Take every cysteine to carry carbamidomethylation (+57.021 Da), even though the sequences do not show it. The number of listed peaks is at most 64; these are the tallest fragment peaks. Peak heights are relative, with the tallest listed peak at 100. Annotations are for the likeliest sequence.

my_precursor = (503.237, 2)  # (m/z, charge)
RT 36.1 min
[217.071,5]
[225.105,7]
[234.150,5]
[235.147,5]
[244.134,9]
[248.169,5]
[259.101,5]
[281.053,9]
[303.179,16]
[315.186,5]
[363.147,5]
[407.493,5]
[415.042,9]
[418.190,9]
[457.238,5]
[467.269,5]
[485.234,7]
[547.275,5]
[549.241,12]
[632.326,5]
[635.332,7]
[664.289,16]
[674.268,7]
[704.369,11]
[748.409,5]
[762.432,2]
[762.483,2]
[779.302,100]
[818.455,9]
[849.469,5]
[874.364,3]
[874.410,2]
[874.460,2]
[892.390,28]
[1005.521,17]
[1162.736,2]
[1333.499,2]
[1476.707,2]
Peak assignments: 303.179 [y3], 549.241 [y5], 779.302 [y7], 892.390 [y8], 457.238 [b4], 874.364 [y8-H2O]
Possible sequences:
#1 LLDDMDGAR [0.99]
Modifications: none; Bond coverage: 4 of 8; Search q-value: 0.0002; Neutral mass: 1004.459 Da; Stretches of unproven order: M5-D6, G7-R9

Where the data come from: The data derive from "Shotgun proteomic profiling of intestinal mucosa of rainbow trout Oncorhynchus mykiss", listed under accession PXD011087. Taxon: Oncorhynchus mykiss. Sample details: material: posterior intestinal mucosa; treatment: mock exposure (sterile tryptic soya broth); time: 3 days post exposure; extract: FASP tryptic digest. For digestion, trypsin was used. Data were collected on TripleTOF 5600.